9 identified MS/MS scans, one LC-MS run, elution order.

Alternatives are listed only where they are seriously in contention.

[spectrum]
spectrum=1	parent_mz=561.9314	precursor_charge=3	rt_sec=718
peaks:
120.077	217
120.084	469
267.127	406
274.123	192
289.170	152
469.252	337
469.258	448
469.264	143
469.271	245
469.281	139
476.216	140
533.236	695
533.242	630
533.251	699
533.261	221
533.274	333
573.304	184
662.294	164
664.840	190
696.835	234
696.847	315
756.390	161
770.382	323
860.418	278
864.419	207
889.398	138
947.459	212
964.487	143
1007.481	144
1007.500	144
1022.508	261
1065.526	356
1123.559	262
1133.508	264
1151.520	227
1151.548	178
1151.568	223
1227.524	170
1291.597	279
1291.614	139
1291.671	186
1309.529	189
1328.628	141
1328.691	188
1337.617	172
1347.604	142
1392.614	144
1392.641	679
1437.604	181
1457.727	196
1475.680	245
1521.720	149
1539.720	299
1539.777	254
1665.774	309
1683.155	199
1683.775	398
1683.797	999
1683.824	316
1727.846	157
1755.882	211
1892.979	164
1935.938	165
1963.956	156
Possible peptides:
1. GSFTVRTDTGEPM(ox)GRG, 90%
Identified fragments: y5++ at 267.127, b3-H2O at 274.123, y3 at 289.170, y5-CH4SO at 469.252, y5 at 533.251, y6 at 662.294, y13-CH4SO++ at 664.840, y13++ at 696.835, y14++ at 770.382, b8 at 864.419, b9-H2O at 947.459, b10 at 1022.508, b11-H2O at 1133.508, b11 at 1151.520, y12 at 1291.614, y13 at 1392.641, y14-H2O at 1521.720, y14 at 1539.720, parent at 1683.775

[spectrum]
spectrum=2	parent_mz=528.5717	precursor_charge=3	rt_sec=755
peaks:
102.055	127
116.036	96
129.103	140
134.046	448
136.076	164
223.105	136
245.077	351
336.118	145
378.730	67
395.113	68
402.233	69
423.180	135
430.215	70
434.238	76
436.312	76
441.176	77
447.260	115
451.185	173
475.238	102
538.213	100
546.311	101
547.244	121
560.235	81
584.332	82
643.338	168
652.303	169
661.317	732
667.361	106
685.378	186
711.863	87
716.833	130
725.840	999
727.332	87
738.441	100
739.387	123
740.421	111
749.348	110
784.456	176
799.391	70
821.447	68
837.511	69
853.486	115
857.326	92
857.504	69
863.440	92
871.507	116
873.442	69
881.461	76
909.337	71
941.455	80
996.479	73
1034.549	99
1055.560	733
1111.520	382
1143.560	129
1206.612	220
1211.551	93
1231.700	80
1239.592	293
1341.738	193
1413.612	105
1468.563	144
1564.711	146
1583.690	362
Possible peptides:
1. LPHVHTVSYGDDED, 99%
Identified fragments: Imm-E at 102.055, y1-H2O at 116.036, y1 at 134.046, Imm-Y at 136.076, y2-H2O at 245.077, internal YGD at 336.118, internal HVHT at 475.238, y10-H2O++ at 560.235, b5 at 584.332, b12-H2O++ at 652.303, b12++ at 661.317, b6-H2O at 667.361, b6 at 685.378, b13-H2O++ at 716.833, b13++ at 725.840, b7 at 784.456, b8-H2O at 853.486, b8 at 871.507, b9 at 1034.549, b11 at 1206.612, parent at 1583.690

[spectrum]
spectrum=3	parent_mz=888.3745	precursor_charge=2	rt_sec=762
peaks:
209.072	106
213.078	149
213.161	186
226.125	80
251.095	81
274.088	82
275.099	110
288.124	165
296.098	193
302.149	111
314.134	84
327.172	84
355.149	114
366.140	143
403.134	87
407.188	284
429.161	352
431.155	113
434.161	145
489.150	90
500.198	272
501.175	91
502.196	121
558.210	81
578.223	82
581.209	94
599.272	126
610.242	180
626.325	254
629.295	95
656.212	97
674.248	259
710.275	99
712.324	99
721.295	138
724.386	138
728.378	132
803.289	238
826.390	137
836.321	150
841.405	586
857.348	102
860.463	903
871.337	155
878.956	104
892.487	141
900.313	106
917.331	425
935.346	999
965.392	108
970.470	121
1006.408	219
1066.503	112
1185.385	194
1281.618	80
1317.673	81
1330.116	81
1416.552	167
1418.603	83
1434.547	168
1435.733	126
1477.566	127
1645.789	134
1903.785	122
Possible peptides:
1. VIEPDTDAPQEM(ox)GDEN, 90%
Identified fragments: b2 at 213.161, internal TDA at 288.124, internal PDT at 314.134, internal PDTD at 429.161, y4 at 434.161, internal PDTDA at 500.198, internal PQEM(ox) at 502.196, y5 at 581.209, internal PQEM(ox)GD at 674.248, b8 at 841.405, y8-H2O at 917.331, y8 at 935.346, y9 at 1006.408, b10 at 1066.503, y13-H2O at 1416.552, y13 at 1434.547

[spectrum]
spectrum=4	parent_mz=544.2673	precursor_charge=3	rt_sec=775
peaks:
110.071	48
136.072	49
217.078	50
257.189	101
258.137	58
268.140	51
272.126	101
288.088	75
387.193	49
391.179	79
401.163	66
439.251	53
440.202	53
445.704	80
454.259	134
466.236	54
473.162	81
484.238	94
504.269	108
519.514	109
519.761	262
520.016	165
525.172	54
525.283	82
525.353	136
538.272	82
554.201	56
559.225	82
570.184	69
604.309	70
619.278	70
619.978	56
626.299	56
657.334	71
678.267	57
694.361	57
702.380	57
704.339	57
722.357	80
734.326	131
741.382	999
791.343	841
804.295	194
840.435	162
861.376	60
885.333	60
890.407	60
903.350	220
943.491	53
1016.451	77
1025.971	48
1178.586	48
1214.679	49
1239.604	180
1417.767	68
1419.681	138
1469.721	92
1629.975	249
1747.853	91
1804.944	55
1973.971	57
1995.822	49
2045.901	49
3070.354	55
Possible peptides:
1. KEPVATDVGDDLKDE, 99%
Identified fragments: internal TD at 217.078, b2 at 258.137, internal DVG at 272.126, y3 at 391.179, internal GDDL at 401.163, y8++ at 445.704, b4 at 454.259, internal PVATD at 484.238, y4 at 504.269, b5 at 525.283, parent-H2O+++ at 538.272, y5 at 619.278, y6 at 734.326, b7 at 741.382, y7 at 791.343, b8 at 840.435, y8 at 890.407

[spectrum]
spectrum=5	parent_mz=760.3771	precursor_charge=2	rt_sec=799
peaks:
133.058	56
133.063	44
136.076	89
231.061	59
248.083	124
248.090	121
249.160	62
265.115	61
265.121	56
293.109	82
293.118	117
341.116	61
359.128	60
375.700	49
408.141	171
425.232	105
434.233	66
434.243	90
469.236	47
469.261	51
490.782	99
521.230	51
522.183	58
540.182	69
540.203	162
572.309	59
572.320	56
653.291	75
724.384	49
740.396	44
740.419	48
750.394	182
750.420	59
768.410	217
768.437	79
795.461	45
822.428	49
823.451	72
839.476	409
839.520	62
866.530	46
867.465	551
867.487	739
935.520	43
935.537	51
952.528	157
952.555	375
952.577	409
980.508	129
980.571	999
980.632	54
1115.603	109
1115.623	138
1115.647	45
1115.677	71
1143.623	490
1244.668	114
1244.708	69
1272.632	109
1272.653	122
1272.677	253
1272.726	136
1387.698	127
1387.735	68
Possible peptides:
1. RPGSAPTTVIYEDN, 99%
Identified fragments: y1 at 133.063, Imm-Y at 136.076, y2-NH3 at 231.061, y2 at 248.090, internal YE-CO at 265.121, internal YE at 293.118, y3-H2O at 359.128, b8-H2O++ at 375.700, internal YED at 408.141, b9-H2O++ at 425.232, b9++ at 434.233, b5 at 469.261, b10++ at 490.782, internal IYED at 521.230, y4-H2O at 522.183, y4 at 540.203, b11++ at 572.309, y5 at 653.291, a8 at 740.419, b8-H2O at 750.394, b8 at 768.410, a9 at 839.476, b9 at 867.465, a10 at 952.577, b10 at 980.571, a11 at 1115.623, b11 at 1143.623, a12 at 1244.668, b12 at 1272.653, b13 at 1387.698

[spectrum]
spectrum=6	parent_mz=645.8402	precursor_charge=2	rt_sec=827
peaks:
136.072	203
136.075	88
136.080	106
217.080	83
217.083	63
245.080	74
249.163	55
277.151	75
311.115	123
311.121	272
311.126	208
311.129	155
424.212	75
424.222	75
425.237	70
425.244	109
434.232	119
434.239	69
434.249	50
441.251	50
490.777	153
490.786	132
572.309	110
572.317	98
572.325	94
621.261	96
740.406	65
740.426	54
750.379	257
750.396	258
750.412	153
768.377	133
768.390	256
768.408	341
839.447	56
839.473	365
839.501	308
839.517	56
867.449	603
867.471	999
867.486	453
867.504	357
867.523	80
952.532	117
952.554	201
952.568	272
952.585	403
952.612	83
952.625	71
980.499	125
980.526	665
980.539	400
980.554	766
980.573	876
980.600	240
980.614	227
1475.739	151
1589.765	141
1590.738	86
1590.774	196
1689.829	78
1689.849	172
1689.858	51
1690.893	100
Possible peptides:
1. RPGSAPTTVIYE, 90%
Identified fragments: Imm-Y at 136.075, y2 at 311.126, y3 at 424.212, b9-H2O++ at 425.237, b9++ at 434.239, b10++ at 490.777, b11++ at 572.309, a8 at 740.406, b8-H2O at 750.396, b8 at 768.408, a9 at 839.473, b9 at 867.471, a10 at 952.554, y9 at 980.499, b10 at 980.554

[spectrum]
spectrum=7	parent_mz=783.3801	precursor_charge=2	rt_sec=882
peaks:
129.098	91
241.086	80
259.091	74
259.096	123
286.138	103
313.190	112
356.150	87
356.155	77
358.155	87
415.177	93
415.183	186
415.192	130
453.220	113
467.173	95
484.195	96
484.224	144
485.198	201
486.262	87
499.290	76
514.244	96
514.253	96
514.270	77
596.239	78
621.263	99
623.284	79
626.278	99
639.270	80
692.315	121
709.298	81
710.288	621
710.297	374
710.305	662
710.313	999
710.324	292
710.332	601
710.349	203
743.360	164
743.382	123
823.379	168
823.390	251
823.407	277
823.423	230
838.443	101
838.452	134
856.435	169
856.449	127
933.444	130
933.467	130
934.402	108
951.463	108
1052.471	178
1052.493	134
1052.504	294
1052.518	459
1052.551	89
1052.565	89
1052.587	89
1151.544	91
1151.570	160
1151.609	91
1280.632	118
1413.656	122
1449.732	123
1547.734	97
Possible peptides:
1. GVEEVTQIPQEEHA, 99%
Identified fragments: b3 at 286.138, y3 at 356.155, b4 at 415.183, y4 at 485.198, a5 at 486.262, b5 at 514.253, y5-NH3 at 596.239, internal PQEEH at 621.263, y6-H2O at 692.315, y6 at 710.313, b7 at 743.360, y7 at 823.390, b8-H2O at 838.443, b8 at 856.435, y8-H2O at 933.444, y8 at 951.463, y9 at 1052.504, y10 at 1151.570, y11 at 1280.632

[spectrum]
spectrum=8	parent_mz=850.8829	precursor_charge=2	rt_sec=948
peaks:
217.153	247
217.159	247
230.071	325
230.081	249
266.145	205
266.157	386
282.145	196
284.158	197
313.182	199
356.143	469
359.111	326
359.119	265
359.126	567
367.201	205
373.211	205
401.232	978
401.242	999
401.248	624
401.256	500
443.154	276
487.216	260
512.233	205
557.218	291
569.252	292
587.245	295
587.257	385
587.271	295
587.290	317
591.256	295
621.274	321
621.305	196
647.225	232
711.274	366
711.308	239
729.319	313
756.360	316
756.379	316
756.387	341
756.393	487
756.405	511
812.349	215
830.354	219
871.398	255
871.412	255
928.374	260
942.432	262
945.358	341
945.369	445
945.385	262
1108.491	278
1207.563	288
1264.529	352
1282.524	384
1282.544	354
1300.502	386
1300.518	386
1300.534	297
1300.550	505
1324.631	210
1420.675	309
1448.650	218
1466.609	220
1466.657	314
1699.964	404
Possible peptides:
1. NDEPTTATDPEEPSVV, 99%
Identified fragments: y2 at 217.153, b2 at 230.081, internal PSV at 284.158, internal PEE at 356.143, b3 at 359.119, y4 at 401.242, b5 at 557.218, internal PTTATD at 587.271, b7-H2O at 711.308, b7 at 729.319, y7 at 756.379, b8-H2O at 812.349, b8 at 830.354, y8 at 871.398, b9-NH3 at 928.374, b9 at 945.385, b12-H2O at 1282.524, b12 at 1300.518, y13-H2O at 1324.631, b14-H2O at 1466.609

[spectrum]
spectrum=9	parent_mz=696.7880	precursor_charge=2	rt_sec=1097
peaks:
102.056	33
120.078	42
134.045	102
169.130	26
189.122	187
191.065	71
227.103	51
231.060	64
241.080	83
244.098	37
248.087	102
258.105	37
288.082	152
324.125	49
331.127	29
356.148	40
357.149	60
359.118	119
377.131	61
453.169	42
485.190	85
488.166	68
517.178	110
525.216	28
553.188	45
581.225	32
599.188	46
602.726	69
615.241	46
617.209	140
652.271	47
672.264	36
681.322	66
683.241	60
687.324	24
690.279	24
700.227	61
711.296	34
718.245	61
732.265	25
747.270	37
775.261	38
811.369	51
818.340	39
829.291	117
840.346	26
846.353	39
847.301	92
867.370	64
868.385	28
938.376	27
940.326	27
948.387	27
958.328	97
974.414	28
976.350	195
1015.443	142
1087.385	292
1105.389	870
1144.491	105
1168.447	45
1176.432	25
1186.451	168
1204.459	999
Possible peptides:
1. DDGAEETEEEVVA, 99%
Identified fragments: Imm-E at 102.056, y2 at 189.122, b2 at 231.060, internal DGA at 244.098, b3 at 288.082, a4 at 331.127, b4 at 359.118, b5 at 488.166, b6-H2O at 599.188, b6 at 617.209, b7-H2O at 700.227, b7 at 718.245, b8-H2O at 829.291, b8 at 847.301, b9-H2O at 958.328, b9 at 976.350, b10-H2O at 1087.385, b10 at 1105.389, y11-H2O at 1144.491, b11-H2O at 1186.451, b11 at 1204.459

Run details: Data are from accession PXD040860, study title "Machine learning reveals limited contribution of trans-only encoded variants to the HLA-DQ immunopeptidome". Sample: Homo sapiens. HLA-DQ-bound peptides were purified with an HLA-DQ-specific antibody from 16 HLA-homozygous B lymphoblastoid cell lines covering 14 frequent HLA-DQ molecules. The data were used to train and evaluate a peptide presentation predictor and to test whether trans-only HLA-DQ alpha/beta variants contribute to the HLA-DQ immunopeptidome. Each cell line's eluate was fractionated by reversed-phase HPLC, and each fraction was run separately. The sample: run type: fraction series; strain: IHW09093; material: HLA-homozygous B lymphoblastoid cells; medium: RPMI with 15% fetal bovine serum and sodium pyruvate; extract: HLA-DQ-bound peptides (SPVL3 antibody affinity eluate); fraction: RP-HPLC fraction 18. The peptides went into the measurement without being digested by a protease. Measurements were performed with TripleTOF 5600 as the instrument.